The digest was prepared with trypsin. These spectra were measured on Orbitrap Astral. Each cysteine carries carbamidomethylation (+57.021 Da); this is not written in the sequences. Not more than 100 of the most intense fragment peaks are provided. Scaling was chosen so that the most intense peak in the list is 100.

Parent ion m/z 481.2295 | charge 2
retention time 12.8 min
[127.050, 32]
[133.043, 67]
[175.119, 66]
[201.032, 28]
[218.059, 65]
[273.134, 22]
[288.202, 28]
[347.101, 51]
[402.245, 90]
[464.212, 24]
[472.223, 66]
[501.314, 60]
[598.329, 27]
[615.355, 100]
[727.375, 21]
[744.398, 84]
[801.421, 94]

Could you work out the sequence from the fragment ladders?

The precursor, m/z 481.2295 with charge state 2+, has neutral mass 960.444 Da.

y series read C-terminus first; origin at water plus a proton (19.018):
y1 175.119: +156.101 = R
y2 288.202: +113.083 = L/I
y3 402.245: +114.043 = N
y4 501.314: +99.069 = V
y5 615.355: +114.041 = N
y6 744.398: +129.043 = E
y7 801.421: +57.023 = G
Spacing between the final y ion and MH+: 160.03 = C(+57.02)

b series, read from the N-terminus, beginning at a proton (1.007):
b2 218.059: +217.052 = a gap, perhaps C(+57.02) + G
b3 347.101: +129.042 = E

Match = CGENVNIR, mass (calc.) = 960.445 Da. The masses do not tell L from I, so that choice is not read from the ladders.

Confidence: secure, 99%
Ion assignments:
- 175.119: y1
- 288.202: y2
- 402.245: y3
- 501.314: y4
- 615.355: y5
- 744.398: y6
- 801.421: y7
- 218.059: b2
- 347.101: b3
- 598.329: y5-NH3
- 727.375: y6-NH3
- 133.043: a1
- 472.223: precursor-H2O++